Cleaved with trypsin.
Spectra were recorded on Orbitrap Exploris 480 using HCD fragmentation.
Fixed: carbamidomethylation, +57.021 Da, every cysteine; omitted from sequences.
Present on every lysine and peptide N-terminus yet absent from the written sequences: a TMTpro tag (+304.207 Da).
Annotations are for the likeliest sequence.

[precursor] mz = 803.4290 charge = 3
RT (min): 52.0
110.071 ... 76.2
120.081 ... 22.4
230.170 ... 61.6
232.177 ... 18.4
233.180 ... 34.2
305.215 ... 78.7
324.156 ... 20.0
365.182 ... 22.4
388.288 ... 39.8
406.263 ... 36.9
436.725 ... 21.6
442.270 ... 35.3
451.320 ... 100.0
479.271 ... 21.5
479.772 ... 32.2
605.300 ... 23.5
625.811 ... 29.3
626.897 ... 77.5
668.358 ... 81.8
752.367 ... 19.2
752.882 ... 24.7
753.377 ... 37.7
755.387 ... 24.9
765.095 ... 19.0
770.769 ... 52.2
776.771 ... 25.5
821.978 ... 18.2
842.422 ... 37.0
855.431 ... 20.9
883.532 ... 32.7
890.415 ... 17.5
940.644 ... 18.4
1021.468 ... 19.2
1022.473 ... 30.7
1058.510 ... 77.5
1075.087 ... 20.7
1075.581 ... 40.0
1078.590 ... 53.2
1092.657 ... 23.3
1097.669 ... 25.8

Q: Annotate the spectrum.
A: 451.320 [y1 +K], 940.644 [y3 +GK], 626.897 [y6(2+) +PNT], 406.263 [b1 +T], 668.358 [b3 +FD], 755.387 [b4 +S], 842.422 [b5 +S], 821.978 [y10-H3PO4(2+)], 1058.510 [b7-H3PO4], 770.769 [prec-H3PO4(3+)], 120.081 [imm. F], 305.215 [intact tag]

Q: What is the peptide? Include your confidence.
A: TFDSSFS[Phospho]PNTGKK, 0.95

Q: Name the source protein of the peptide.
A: Non-selective voltage-gated ion channel VDAC1 (VDAC1, P21796), residues 98 to 110.

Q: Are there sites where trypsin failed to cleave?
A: It contains 1, located after K12.

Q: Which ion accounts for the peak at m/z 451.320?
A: The m/z 451.320 peak is y1, meaning the last residue (K), charge 1+.